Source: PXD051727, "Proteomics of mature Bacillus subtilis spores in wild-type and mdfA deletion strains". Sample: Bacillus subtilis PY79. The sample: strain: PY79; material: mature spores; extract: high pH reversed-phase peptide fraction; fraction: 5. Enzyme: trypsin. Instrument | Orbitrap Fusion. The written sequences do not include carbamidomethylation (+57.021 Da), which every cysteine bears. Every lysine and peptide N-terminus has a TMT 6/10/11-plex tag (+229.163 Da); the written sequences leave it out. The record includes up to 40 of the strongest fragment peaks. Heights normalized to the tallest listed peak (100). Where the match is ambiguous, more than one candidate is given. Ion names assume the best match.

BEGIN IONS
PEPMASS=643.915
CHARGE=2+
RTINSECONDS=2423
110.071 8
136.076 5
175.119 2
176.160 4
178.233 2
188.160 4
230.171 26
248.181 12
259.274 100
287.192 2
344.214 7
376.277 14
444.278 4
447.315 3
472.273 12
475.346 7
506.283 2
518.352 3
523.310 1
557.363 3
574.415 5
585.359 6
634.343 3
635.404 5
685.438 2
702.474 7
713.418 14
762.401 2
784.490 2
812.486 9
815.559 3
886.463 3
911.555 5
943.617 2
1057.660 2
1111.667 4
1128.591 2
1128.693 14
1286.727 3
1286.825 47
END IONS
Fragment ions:
whole tag	230.17
b1	344.21
y1	376.28
a2	444.28
b2	472.27
y2	475.35
a3	557.36
y3	574.42
b3	585.36
prec-NH3++	635.40
y4	702.47
b4	713.42
a5	784.49
b5	812.49
y5	815.56
b6	911.56
y6	943.62
prec	1286.83
Rank 1: NQIQVVK 99%
Modifications: only the fixed ones | Share of listed intensity explained: 49% | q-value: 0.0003 | Precursor neutral mass: 1285.815 Da